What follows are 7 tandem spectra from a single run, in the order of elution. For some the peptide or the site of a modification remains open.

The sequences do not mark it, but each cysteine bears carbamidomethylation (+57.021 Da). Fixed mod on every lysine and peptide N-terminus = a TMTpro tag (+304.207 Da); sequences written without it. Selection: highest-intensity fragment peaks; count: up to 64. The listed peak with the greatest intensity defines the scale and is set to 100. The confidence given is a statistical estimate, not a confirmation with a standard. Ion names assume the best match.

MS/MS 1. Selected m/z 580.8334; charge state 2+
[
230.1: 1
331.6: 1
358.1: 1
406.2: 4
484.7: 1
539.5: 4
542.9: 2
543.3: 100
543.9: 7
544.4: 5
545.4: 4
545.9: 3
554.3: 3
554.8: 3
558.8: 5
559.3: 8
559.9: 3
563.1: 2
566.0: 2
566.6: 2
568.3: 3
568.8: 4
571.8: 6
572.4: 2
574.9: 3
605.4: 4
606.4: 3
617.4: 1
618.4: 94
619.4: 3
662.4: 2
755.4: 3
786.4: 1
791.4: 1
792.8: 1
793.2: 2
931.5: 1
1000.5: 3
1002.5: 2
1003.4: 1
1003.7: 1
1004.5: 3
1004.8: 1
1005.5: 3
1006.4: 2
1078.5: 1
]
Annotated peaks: b1 (406.2), y5 (543.3), precursor-H2O(2+) (571.8), b3 (618.4), b3 M+1 (619.4), y7 (755.4)
Peptide candidates:
1. TPDPASLR - fair

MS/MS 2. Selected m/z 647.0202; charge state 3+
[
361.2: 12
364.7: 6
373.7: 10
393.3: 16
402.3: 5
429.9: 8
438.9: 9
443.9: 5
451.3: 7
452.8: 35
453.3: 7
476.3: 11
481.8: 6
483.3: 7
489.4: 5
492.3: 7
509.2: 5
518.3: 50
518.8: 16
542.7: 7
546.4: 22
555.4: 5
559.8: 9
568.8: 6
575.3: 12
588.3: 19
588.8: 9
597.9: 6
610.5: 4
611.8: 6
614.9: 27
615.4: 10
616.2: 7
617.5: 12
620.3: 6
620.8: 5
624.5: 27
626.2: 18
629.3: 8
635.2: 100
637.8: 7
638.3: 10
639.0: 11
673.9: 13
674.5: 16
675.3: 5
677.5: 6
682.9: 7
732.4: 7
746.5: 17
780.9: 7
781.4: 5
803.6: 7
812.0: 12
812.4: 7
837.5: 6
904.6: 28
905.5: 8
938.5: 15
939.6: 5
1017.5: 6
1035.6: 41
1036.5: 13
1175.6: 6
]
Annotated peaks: y3 (361.2), b7(2+) (452.8), y4 (476.3), b2 (489.4), b8-H2O(2+) (492.3), y9(2+) (518.3), b3 (546.4), y10-H2O(2+) (559.8), y10(2+) (568.8), y5 (575.3), y11-H2O(2+) (588.3), a4 (617.5), b10-H2O(2+) (624.5), y12-H2O(2+) (639.0), b11-H2O(2+) (673.9), y6 (674.5), y6 M+1 (675.3), b11(2+) (682.9), b5 (746.5), b6 (803.6), y7 (837.5), b7 (904.6), b7 M+1 (905.5), y8 (938.5), y8 M+1 (939.6), y9-H2O (1017.5), y9 (1035.6), y9 M+1 (1036.5), y11-H2O (1175.6)
Peptide candidates:
1. AIGVTGTPTYVVDGER - firm

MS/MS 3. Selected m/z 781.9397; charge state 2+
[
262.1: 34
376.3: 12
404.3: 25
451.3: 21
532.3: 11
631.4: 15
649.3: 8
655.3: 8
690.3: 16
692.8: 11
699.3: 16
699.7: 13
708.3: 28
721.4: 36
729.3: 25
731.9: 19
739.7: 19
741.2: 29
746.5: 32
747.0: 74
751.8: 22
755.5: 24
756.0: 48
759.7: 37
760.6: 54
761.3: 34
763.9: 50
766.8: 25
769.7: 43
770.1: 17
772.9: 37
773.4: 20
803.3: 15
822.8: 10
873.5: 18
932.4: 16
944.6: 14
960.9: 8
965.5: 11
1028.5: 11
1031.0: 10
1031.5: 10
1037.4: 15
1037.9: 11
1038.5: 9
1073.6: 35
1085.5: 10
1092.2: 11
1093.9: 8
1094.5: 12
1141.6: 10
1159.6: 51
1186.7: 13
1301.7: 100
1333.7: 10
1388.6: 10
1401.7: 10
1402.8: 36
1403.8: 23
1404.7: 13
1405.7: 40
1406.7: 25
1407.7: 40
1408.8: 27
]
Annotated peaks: y2 (262.1), a1 (376.3), b1 (404.3), b2 (532.3), b3 (631.4), y6 (690.3), b4 (760.6), precursor-H2O(2+) (772.9), b5 (873.5), y8 (932.4), b6 (944.6), y9 (1031.5), b7 (1073.6), y10-H2O (1141.6), y10 (1159.6), b8 (1186.7), b9 (1301.7)
Peptide candidates:
1. VQVEIAEIDSR - firm

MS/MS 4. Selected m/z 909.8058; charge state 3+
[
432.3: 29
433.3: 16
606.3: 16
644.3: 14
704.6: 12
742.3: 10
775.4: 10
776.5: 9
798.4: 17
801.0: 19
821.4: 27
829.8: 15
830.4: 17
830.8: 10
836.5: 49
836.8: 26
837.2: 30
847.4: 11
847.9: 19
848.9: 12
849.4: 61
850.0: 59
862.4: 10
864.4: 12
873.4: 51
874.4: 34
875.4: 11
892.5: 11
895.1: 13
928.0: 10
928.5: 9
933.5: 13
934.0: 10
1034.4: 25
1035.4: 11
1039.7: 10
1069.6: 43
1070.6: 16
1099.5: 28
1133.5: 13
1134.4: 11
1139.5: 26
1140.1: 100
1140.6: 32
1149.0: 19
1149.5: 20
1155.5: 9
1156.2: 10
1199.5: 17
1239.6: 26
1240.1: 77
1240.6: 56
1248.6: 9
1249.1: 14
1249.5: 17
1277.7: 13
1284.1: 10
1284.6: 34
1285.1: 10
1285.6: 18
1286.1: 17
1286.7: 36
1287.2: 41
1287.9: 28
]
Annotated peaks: y4 (432.3), b3 (606.3), b5-H2O (742.3), y16(2+) (830.4), b14(2+) (847.4), b6 (873.4), b6 M+1 (874.4), y18(2+) (928.0), y10 (1034.4), y10 M+1 (1035.4), b18-H2O(2+) (1039.7), b8 (1069.6), b8 M+1 (1070.6), y11 (1133.5), y11 M+1 (1134.4), b22-H2O(2+) or a10 (1239.6), b22(2+) (1248.6)
Peptide candidates:
1. DDAPGIPVPTDVLVDDGDTVTVGR - good

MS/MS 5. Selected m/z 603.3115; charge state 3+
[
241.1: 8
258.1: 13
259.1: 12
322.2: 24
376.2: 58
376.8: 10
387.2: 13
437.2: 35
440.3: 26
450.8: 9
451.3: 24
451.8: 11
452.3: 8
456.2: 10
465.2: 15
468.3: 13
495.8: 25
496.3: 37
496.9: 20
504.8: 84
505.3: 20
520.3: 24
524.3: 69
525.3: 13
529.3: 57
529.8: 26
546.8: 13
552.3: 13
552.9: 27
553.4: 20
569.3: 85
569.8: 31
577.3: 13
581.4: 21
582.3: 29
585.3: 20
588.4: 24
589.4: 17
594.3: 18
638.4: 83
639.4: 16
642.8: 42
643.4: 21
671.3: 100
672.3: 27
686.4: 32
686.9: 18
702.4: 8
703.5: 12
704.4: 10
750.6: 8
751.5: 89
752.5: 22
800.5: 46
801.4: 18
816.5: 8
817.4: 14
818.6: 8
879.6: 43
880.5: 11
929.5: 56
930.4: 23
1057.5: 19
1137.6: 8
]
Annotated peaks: y2 (322.2), y3 (437.2), a1 or b5(2+) (440.3), y7(2+) (465.2), b1 (468.3), b6-H2O(2+) (495.8), b6(2+) (504.8), y8-H2O(2+) (520.3), y4 (524.3), y4 M+1 (525.3), y8(2+) (529.3), a2 (553.4), b7(2+) (569.3), b2 (581.4), b3 (638.4), b3 M+1 (639.4), b8(2+) (642.8), y5 (671.3), y5 M+1 (672.3), b9(2+) (686.4), b4 (751.5), b4 M+1 (752.5), y6 (800.5), y6 M+1 (801.4), b11(2+) (817.4), b5 (879.6), b5 M+1 (880.5), y7 (929.5), y7 M+1 (930.4), y8 (1057.5), b7 (1137.6)
Peptide candidates:
1. YLGIQEEFSDFR - firm

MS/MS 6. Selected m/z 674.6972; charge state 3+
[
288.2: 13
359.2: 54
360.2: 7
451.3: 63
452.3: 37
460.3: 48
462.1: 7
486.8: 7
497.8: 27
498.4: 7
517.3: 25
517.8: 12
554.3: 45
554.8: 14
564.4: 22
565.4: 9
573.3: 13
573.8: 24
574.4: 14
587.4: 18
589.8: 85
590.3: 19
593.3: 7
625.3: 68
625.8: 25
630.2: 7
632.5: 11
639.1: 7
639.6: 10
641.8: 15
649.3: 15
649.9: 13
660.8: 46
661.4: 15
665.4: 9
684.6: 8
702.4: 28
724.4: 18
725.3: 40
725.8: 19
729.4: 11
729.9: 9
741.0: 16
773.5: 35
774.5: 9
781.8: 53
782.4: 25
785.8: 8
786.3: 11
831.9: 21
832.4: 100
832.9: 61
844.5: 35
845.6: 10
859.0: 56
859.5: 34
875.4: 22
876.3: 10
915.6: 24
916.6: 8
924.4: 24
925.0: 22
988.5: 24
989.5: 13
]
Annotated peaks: y2 (288.2), y3 (359.2), y3 M+1 (360.2), y4 (460.3), b6(2+) (462.1), b8(2+) (554.3), y5 (573.3), b9(2+) (589.8), b10(2+) (625.3), y12(2+) (630.2), b11(2+) (660.8), y6 (702.4), b12(2+) (725.3), y7 (773.5), y7 M+1 (774.5), b13(2+) (781.8), b14(2+) (832.4), y8 (844.5), y8 M+1 (845.6), b15-H2O(2+) (859.0), y9 (915.6), y9 M+1 (916.6), b16(2+) (924.4)
Peptide candidates:
1. ACVGACALAAAELTALR - good

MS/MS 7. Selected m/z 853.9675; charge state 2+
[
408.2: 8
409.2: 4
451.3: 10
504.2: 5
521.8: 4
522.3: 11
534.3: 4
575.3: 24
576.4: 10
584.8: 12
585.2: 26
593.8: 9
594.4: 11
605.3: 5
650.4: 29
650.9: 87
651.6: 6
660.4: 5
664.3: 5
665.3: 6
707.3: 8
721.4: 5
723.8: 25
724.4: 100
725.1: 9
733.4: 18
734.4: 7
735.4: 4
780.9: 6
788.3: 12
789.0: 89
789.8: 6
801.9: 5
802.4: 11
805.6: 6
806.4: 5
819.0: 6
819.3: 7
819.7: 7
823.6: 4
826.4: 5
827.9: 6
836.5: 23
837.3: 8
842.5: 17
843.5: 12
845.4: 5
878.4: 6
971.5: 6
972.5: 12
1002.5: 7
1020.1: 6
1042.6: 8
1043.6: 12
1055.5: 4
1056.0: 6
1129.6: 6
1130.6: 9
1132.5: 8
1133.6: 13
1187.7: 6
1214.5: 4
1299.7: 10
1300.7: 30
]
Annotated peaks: y3 (408.2), b2 (504.2), b3 (575.3), b3 M+1 (576.4), y6 (665.3), b6 (842.5), b6 M+1 (843.5), b7 (971.5), b8 (1042.6), b9 (1129.6), y11 (1132.5), b11 (1299.7)
Peptide candidates:
1. QAAPAVEASGLFEL - good

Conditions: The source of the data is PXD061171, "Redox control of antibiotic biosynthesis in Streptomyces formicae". Sample: Streptomyces formicae. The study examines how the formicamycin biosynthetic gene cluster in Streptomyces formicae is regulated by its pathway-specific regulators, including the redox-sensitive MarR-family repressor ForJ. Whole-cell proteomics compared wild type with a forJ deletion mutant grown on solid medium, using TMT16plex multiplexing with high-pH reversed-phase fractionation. Experimental condition: material: whole-cell biomass; medium: SFM agar; time: 5 days growth. The protease here was trypsin. The mass spectrometer used was Orbitrap Eclipse, with CID as the fragmentation method. Expect fragment mass errors of up to 0.5 m/z.